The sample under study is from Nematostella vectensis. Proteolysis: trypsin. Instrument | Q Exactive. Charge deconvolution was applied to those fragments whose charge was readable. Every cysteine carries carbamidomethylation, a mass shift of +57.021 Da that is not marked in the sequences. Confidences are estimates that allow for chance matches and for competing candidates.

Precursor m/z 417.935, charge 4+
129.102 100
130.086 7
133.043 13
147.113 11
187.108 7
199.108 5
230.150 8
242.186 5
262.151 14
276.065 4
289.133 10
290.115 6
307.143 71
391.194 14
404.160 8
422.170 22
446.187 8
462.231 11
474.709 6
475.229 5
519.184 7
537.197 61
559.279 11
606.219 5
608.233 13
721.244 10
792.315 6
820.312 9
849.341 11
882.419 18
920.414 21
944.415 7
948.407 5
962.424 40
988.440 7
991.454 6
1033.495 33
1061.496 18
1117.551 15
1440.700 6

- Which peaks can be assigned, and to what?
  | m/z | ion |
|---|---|
| 147.113 | y1 |
| 307.143 | y2 |
| 422.170 | y3 |
| 537.197 | y4 |
| 608.233 | y5 |
| 242.186 | b2 |
| 962.424 | b8 |
| 1061.496 | b9 |
| 129.102 | y1-H2O |
| 130.086 | y1-NH3 |
| 289.133 | y2-H2O |
| 290.115 | y2-NH3 |
| 404.160 | y3-H2O |
| 519.184 | y4-H2O |
| 944.415 | b8-H2O |
| 1033.495 | a9 |
| 276.065 | internal DC |
| 446.187 | internal KDSD |
| 133.043 | imm. C(cam) |

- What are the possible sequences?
  IKDSDCKDVADDCK
Chance of being right: 99%